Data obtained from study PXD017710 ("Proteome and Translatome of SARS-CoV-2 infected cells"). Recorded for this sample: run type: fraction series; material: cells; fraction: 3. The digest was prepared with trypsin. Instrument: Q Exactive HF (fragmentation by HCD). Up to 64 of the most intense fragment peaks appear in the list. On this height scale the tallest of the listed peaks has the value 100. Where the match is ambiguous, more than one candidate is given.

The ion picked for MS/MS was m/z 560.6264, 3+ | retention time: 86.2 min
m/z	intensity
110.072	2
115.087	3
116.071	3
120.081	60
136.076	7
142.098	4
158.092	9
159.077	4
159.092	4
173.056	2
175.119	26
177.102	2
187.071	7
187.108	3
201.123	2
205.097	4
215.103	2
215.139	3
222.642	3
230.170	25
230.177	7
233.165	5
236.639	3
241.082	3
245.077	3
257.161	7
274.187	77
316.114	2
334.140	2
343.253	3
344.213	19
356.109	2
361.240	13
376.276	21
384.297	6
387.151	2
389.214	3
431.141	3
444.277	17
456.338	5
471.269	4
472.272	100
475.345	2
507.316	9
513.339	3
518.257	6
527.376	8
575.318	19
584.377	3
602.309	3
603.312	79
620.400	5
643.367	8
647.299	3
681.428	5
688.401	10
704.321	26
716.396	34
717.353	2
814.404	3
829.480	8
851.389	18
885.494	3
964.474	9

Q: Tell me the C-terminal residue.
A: R, that is, arginine.

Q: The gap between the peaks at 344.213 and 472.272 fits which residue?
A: Observed 128.059, residue mass 128.059, matched to glutamine (Q).

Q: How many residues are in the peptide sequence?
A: 12 residues in total.

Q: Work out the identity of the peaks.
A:
175.119  y1+
274.187  y2+
389.214  y3+
518.257  y4+
647.299  y5+
704.321  y6+
851.389  y7+
964.474  y8+
344.213  b1+
472.272  b2+
603.312  b3+
716.396  b4+
829.480  b5+
158.092  y1-NH3+
257.161  y2-NH3+
444.277  a2+
575.318  a3+
688.401  a4+
159.077  int. GE-CO
177.102  int. FG-CO
187.071  int. GE
187.108  int. DV-CO
205.097  int. FG
215.103  int. DV
245.077  int. ED
316.114  int. GEE
334.140  int. FGE
431.141  int. GEED
120.081  imm. F
230.170  intact tag

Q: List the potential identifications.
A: (tmt)-NQMILFGEEDVR (99%)

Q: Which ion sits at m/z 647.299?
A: What appears at m/z 647.299 is y5+, namely the last 5 residues (EEDVR), charge 1+.

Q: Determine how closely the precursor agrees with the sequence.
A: Calc. m/z 560.6257, error +1.3 ppm.

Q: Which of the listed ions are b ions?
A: b1, b2, b3, b4 and b5.

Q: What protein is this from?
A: Angiotensin-converting enzyme 2 (ACE2, Q9BYF1), residues 660 to 671.